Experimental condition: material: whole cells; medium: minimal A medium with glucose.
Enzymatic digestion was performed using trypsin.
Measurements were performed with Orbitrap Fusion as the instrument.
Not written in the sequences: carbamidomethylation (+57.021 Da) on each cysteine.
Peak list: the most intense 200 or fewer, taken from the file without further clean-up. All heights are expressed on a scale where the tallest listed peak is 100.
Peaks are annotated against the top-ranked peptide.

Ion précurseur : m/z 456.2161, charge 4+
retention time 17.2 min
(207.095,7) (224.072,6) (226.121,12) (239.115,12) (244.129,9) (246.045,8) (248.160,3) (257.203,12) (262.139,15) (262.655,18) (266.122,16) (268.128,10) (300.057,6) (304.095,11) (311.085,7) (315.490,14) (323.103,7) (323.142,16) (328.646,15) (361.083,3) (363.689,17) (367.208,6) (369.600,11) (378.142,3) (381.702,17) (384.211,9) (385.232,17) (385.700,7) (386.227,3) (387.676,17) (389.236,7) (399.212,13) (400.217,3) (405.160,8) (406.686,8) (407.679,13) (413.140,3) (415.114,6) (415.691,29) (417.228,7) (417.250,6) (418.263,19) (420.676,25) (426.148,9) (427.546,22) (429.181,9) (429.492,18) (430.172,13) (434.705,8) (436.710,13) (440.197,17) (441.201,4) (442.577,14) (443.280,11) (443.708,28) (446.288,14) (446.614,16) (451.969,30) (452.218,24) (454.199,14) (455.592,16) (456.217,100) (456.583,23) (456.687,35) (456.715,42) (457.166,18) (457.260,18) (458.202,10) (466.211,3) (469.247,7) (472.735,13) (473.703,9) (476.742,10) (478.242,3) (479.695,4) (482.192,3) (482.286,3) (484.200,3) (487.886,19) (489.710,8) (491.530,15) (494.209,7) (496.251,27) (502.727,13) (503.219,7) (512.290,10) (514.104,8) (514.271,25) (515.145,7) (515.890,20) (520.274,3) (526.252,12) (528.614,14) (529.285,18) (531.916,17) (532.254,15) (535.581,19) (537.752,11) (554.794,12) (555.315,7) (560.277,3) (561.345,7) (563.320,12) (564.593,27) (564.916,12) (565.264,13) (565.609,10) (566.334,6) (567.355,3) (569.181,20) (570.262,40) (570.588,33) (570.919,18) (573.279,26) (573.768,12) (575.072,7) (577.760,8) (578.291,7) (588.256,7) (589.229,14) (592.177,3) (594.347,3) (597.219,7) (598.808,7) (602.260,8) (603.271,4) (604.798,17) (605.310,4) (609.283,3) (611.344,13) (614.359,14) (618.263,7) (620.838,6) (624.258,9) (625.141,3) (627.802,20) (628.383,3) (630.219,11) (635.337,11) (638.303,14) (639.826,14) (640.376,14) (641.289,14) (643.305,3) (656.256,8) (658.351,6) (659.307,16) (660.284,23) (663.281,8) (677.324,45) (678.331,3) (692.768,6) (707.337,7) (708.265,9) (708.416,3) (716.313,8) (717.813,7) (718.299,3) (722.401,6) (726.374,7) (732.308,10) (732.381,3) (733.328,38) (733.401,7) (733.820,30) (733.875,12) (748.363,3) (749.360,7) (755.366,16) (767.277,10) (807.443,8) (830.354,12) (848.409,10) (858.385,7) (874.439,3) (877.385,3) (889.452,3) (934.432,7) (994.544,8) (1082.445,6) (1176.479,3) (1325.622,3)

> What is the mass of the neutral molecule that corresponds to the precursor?
Multiplying (m/z − 1.00728) by 4 gives a neutral mass of 1820.835 Da.

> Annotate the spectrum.
y2 (248.160), y3-H2O (367.208), y7²⁺ (440.197), precursor-NH3⁴⁺ (451.969), precursor-NH3⁴⁺ iso1 (452.218), precursor⁴⁺ (456.217), y4-H2O (496.251), y4 (514.271), y12³⁺ (531.916), y12³⁺ iso1 (532.254), b8²⁺ (537.752), y13³⁺ (570.262), b9²⁺ (573.279), y5-H2O (659.307), y5-NH3 (660.284), y5 (677.324), y5 iso1 (678.331), y11²⁺ (733.328), y6 (748.363)

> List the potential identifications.
- IDKWREDMAYEHTK (confidence 0.95)